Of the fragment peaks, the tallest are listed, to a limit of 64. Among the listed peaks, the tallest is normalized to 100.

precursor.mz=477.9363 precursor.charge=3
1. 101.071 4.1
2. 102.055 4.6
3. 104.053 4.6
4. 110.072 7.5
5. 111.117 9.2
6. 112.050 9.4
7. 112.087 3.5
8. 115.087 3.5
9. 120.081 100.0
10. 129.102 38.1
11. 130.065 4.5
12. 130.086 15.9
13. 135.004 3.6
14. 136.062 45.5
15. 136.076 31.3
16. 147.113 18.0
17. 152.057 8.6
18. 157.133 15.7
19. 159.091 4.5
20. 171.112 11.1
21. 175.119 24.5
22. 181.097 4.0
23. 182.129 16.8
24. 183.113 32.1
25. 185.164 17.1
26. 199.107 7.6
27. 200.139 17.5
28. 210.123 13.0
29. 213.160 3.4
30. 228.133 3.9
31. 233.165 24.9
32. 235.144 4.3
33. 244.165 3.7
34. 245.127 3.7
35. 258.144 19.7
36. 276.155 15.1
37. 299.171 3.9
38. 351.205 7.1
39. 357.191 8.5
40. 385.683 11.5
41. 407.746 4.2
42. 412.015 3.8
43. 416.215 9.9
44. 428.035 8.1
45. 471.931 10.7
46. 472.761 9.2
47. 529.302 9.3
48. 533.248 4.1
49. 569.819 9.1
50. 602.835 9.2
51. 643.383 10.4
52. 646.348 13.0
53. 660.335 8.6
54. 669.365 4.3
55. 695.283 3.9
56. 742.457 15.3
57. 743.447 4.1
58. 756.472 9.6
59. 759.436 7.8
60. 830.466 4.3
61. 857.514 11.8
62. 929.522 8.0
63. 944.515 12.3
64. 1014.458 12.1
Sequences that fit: {"QVFINALVRDEK": "high"}
Mods: none; Calculated mass: 1430.7882 Da; Mass error: -0.8 ppm; Share of listed intensity explained: 44%; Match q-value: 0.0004; Species: Caulobacter vibrioides
Marked peaks: y1 147.113, y2 276.155, y5 646.348, y6 759.436, y7 830.466, y8 944.515, y8++ 472.761, y9++ 529.302, y10++ 602.835, b2 228.133, y1-H2O 129.102, y1-NH3 130.086, y2-H2O 258.144, b2-H2O 210.123, b3-H2O 357.191, b10-H2O++ 569.819, a1 101.071, a2 200.139, precursor-H2O+++ 471.931, internal INA 299.171, immonium E 102.055, immonium R-NH3 112.087, immonium F 120.081

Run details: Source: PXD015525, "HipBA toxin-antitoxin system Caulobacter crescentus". Species: Caulobacter vibrioides NA1000. Cells lysed by pressure disruption, TCA/acetone protein precipitation, Lys-C/trypsin digestion, SCX fractionation, Fe-IMAC phosphopeptide enrichment; nano-LC C18 reversed phase, Q Exactive data-dependent MS/MS, positive mode. Recorded for this sample: strain: NA1000; material: cells; genotype: wild type; time: exponential phase; medium: PYE; extract: SCX fraction, IMAC phosphopeptide enrichment. Digest: trypsin. Instrument: Q Exactive; fragmentation: HCD.